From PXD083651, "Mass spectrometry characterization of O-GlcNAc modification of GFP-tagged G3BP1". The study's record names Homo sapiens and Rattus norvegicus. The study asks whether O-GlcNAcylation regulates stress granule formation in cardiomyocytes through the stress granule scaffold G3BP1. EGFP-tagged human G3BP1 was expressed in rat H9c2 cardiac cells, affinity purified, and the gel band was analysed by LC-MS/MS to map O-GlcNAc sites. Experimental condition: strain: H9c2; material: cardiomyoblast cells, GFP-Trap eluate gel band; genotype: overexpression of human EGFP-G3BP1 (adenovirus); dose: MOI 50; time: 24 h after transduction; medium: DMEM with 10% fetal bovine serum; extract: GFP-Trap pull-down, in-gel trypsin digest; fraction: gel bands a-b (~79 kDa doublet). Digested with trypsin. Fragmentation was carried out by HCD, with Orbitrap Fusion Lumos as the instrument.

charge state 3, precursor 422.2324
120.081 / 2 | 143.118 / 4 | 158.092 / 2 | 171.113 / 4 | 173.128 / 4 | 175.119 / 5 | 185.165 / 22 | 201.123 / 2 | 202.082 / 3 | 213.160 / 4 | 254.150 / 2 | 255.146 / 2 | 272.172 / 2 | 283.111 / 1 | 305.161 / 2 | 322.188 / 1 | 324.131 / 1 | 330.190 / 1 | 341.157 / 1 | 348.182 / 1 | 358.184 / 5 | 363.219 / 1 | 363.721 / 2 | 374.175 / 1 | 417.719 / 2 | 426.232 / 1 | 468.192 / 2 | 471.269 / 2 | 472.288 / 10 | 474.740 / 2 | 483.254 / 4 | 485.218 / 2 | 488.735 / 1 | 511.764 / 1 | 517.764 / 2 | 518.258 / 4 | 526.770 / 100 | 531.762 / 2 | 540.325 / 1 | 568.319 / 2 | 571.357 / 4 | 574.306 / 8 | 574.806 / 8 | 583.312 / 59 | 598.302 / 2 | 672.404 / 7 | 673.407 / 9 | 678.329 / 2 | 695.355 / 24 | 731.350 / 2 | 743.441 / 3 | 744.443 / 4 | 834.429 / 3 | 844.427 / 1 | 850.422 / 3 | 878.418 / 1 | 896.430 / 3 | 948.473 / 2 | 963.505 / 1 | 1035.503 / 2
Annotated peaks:
mz,ion
175.119,y1+
322.188,y2+
485.218,y3+
598.302,y4+
695.355,y5+
348.182,y5++
426.232,y6++
483.254,y7++
526.770,y8++
583.312,y9++
213.160,b2+
158.092,y1-NH3+
305.161,y2-NH3+
468.192,y3-NH3+
678.329,y5-NH3+
834.429,y6-NH3+
417.719,y6-NH3++
948.473,y7-NH3+
474.740,y7-NH3++
1035.503,y8-NH3+
517.764,y8-H2O++
518.258,y8-NH3++
574.306,y9-H2O++
185.165,a2+
173.128,int(LS-CO)
201.123,int(LS)
202.082,int(SN)
358.184,int(SNR)
374.175,int(PIM[Dioxidation])
471.269,int(LSNR)
120.081,imm(F)
574.806,y9-H2O++ isotope
Candidate peptides:
1. VLSNRPIM[Dioxidation]FR (confidence 90%)
Molecular formula: C55H93N17O15S
Precursor mass error: -0.3 ppm
Matched intensity: 78%
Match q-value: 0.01
Protein: Ras GTPase-activating protein-binding protein 1 (G3BP1, Q13283)
Position in protein: 394-403
Organism: Homo sapiens
Residues whose order the peaks leave open: none